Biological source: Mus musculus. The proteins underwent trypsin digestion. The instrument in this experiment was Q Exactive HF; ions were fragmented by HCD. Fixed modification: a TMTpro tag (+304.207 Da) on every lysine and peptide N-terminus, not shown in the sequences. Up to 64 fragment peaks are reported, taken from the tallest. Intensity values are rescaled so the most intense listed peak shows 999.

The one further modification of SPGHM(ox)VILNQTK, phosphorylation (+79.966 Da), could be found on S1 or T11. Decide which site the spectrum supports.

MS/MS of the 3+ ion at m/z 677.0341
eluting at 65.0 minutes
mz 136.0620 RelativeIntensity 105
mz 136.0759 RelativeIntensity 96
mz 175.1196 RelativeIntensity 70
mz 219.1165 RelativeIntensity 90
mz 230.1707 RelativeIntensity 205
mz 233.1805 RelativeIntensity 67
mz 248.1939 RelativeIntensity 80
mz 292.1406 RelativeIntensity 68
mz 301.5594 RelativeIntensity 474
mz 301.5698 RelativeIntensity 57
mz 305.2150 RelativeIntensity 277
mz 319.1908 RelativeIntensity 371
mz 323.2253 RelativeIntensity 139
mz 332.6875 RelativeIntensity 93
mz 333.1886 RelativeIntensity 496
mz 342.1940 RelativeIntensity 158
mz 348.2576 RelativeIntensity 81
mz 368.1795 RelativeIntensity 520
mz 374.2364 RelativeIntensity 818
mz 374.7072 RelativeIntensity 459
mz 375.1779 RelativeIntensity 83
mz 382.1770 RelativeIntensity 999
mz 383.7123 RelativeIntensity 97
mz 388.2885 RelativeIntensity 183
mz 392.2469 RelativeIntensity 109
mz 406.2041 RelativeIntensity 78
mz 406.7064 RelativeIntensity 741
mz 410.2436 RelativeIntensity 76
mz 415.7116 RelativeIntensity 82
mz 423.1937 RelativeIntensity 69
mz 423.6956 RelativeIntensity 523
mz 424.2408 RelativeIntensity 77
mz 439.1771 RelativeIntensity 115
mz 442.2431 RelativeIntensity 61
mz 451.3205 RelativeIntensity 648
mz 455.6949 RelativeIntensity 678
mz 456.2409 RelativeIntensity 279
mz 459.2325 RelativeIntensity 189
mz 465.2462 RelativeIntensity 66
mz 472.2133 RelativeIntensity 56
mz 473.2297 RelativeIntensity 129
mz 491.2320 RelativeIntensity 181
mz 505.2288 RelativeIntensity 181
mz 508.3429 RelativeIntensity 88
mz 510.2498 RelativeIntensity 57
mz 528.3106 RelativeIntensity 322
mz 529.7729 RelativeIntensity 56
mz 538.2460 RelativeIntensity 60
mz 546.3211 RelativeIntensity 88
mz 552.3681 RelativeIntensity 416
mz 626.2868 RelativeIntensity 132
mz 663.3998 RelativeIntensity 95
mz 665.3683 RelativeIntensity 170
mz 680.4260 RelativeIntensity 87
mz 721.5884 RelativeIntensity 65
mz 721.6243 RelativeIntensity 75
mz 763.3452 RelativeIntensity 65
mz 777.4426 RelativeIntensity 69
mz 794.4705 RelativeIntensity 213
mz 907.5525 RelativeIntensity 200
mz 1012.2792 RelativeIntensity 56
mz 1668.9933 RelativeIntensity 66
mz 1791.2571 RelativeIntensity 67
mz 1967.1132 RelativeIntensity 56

The observation of b4 2+ at 382.1770, b5 2+ at 455.6949 and y2 at 552.3681 is consistent with S1 and inconsistent with T11. Answer: S1 (S(ph)PGHM(ox)VILNQTK).

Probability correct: 99%
Identified fragments: internal-PGH (292.1406), tag ion (305.2150), b4-H3PO4 2+ (333.1886), b4 2+ (382.1770), b5-H3PO4 2+ (406.7064), internal-PGHM(ox) (439.1771), y1 (451.3205), b5 2+ (455.6949), b6-H3PO4 2+ (456.2409), b1 (472.2133), b6 2+ (505.2288), b3-H3PO4 (528.3106), internal-PGHM(ox)V (538.2460), y2 (552.3681), b3 (626.2868), y3-NH3 (663.3998), b4-H3PO4 (665.3683), y3 (680.4260), b4 (763.3452), y4-NH3 (777.4426), y4 (794.4705), y5 (907.5525)